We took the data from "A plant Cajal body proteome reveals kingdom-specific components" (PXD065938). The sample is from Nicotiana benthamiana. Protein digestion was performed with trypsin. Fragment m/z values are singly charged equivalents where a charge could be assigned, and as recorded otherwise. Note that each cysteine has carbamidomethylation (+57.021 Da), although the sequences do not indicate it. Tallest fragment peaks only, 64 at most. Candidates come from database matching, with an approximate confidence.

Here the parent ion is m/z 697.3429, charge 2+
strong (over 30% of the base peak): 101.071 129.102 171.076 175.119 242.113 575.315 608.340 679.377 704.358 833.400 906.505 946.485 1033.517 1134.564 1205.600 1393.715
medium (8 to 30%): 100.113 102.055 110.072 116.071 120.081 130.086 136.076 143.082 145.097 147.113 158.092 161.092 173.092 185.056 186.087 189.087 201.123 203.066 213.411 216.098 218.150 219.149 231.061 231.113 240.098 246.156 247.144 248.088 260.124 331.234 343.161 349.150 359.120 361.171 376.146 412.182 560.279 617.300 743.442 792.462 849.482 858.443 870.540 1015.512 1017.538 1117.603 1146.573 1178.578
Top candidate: STATSLEESELAR
P(correct): 0.99
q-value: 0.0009 | From protein: DExH-box ATP-dependent RNA helicase DExH14 (LOC107771980, A0AC58TU85) | Position in protein: 36-48 | Precursor neutral mass: 1392.671 Da | Residues whose order the peaks leave open: S1-T2, S9-L11
Peaks accounted for: y7 833.400; y9 1033.517; y8 946.485; y10 1134.564; b3-H2O 242.113; b2-H2O 171.076; y6 704.358; y1 175.119; y5 575.315; y11 1205.600; b2 189.087; a2 161.092; internal TA 173.092; y2 246.156; y9-H2O 1015.512; b3 260.124; y1-NH3 158.092; b4 361.171; b4-H2O 343.161; internal SL 201.123; internal TA-CO 145.097; imm E 102.055